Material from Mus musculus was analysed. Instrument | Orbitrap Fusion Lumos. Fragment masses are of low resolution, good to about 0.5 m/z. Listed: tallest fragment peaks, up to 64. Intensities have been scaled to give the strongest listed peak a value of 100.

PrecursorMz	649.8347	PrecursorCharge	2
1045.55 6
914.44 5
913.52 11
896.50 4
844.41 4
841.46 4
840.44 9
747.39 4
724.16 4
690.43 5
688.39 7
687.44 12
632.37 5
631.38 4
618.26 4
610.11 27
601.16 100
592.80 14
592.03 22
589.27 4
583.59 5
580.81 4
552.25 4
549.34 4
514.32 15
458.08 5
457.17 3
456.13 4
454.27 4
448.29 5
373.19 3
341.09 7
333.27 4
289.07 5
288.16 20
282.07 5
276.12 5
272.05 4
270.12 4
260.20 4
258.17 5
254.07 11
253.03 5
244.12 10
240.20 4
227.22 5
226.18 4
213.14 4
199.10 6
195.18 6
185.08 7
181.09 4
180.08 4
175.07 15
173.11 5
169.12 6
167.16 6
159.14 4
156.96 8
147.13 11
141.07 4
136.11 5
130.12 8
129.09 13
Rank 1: unidentified